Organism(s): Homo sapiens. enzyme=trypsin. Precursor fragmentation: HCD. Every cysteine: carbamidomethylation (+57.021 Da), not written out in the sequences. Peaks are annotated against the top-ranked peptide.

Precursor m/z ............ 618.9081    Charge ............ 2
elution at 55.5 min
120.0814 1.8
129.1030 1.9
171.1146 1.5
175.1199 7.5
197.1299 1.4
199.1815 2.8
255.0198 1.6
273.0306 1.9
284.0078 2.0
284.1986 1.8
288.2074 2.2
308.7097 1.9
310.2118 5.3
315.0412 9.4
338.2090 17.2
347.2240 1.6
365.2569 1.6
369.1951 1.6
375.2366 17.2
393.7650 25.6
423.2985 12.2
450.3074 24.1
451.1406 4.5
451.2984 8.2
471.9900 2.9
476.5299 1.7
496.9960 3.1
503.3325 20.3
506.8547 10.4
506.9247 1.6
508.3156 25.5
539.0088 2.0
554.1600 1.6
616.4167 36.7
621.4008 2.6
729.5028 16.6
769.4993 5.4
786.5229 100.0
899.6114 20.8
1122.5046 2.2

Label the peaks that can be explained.
175.1199 y1
288.2074 y2
375.2366 y3
503.3325 y4
616.4167 y5
308.7097 y5²⁺
729.5028 y6
365.2569 y6²⁺
786.5229 y7
393.7650 y7²⁺
899.6114 y8
450.3074 y8²⁺
506.8547 y9²⁺
338.2090 b3
451.2984 b4
508.3156 b5
621.4008 b6
769.4993 y7-NH3
197.1299 a2
310.2118 a3
423.2985 a4
171.1146 internal-IG
284.1986 internal-LIG

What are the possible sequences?
(pyro)-QLLIGLLKSLR [99%]

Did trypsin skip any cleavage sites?
1 skipped, after K8.